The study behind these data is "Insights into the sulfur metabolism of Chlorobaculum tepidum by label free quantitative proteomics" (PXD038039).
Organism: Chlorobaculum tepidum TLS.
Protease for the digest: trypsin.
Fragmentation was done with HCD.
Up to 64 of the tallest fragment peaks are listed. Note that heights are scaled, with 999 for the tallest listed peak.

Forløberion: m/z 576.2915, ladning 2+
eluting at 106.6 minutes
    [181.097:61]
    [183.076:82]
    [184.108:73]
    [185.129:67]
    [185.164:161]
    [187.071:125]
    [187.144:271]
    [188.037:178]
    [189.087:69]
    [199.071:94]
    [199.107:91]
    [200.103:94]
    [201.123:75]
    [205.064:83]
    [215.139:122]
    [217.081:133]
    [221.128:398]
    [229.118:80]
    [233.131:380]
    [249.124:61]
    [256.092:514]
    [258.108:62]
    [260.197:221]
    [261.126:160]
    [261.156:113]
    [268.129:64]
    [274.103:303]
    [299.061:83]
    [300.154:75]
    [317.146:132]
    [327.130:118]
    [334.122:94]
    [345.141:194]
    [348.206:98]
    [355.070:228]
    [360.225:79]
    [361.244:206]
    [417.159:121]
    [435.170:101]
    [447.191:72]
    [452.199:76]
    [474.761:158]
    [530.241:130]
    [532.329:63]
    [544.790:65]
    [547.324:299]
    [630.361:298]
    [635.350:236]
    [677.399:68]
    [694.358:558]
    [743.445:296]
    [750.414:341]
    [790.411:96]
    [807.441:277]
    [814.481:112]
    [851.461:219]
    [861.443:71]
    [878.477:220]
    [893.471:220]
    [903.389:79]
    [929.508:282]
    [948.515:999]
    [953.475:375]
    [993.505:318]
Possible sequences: {"GTDAIM[Oxidation]WTIK": "near certain"}
Modified residues: oxidation on M6; Precursor mass error: -0.7 ppm; Share of listed intensity explained: 42%; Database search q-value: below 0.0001; Protein match: Adenylylsulfate reductase, beta subunit (aspB, Q8KE28); Protein positions: 82-91; Observed mass: 1150.568 Da
Interpreted peaks:
    [181.097:61] ?
    [183.076:82] ?
    [184.108:73] ?
    [185.129:67] ?
    [185.164:161] ?
    [187.071:125] ?
    [187.144:271] ?
    [188.037:178] ?
    [189.087:69] ?
    [199.071:94] ?
    [199.107:91] ?
    [200.103:94] ?
    [201.123:75] ?
    [205.064:83] ?
    [215.139:122] ?
    [217.081:133] ?
    [221.128:398] ?
    [229.118:80] ?
    [233.131:380] ?
    [249.124:61] ?
    [256.092:514] b3-H2O
    [258.108:62] ?
    [260.197:221] y2
    [261.126:160] ?
    [261.156:113] ?
    [268.129:64] ?
    [274.103:303] b3
    [299.061:83] ?
    [300.154:75] internal DAI
    [317.146:132] a4
    [327.130:118] b4-H2O
    [334.122:94] ?
    [345.141:194] b4
    [348.206:98] ?
    [355.070:228] ?
    [360.225:79] ?
    [361.244:206] y3
    [417.159:121] internal M[Oxidation]WT-H2O
    [435.170:101] internal M[Oxidation]WT
    [447.191:72] internal DAIM[Oxidation]
    [452.199:76] ?
    [474.761:158] ?
    [530.241:130] ?
    [532.329:63] ?
    [544.790:65] ?
    [547.324:299] y4
    [630.361:298] y5-CH4SO
    [635.350:236] ?
    [677.399:68] ?
    [694.358:558] y5
    [743.445:296] y6-CH4SO
    [750.414:341] ?
    [790.411:96] y6-NH3
    [807.441:277] y6
    [814.481:112] y7-CH4SO
    [851.461:219] ?
    [861.443:71] ?
    [878.477:220] y7
    [893.471:220] ?
    [903.389:79] ?
    [929.508:282] y8-CH4SO
    [948.515:999] ?
    [953.475:375] ?
    [993.505:318] y8